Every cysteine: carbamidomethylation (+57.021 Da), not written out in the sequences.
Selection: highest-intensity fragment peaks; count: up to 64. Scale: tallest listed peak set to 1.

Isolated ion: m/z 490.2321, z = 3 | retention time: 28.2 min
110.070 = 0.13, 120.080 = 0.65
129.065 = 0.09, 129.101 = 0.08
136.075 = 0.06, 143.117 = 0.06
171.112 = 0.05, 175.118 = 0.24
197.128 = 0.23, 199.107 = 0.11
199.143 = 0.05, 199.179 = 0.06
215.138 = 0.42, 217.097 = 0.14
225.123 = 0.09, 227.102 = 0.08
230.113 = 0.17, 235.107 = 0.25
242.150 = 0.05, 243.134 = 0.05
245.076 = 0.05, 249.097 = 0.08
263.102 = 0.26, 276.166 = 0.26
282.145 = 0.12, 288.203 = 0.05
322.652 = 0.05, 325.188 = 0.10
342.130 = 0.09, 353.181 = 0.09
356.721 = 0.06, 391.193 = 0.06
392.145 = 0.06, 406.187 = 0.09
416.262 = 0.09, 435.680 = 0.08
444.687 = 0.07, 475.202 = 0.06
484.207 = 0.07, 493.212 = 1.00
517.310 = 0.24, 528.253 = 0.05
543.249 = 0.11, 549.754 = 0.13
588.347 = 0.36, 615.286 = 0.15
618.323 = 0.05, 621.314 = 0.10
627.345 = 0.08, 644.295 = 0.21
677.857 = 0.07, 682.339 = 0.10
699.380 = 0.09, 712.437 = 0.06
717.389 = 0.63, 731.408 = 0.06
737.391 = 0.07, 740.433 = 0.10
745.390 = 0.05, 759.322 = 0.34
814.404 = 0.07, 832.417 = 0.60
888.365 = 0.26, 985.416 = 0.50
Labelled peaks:
imm H: 110.070
y1: 175.118
a2: 215.138
b2-18: 225.123
int(IGA): 242.150
b2: 243.134
b3-18: 282.145
y5^2: 322.652
int(PED): 342.130
b4-18: 353.181
y3: 406.187
y7-18^2: 435.680
y7^2: 444.687
y8-18^2: 484.207
y8^2: 493.212
y4: 543.249
y9^2: 549.754
y5: 644.295
y6: 759.322
y7: 888.365
y8: 985.416
Best hit: EIGALPEDTHCAR, 99%
Monoisotopic mass: 1467.6776 Da | Mass error: -2.1 ppm | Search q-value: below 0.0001 | Source protein: PH domain-containing protein (TGME49_294630, A0A125YIN7) | Organism: Toxoplasma gondii | Measured neutral mass: 1467.674 Da | Residues whose order the peaks leave open: E1-I2, G3-A4, C11-A12

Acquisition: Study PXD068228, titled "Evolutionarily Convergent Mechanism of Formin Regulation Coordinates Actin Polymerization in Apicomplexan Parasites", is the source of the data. The sample was taken from Toxoplasma gondii ME49. Sample details: strain: ME49; extract: in-gel tryptic digest. Digested with trypsin. Tandem mass spectra were obtained on Orbitrap Eclipse.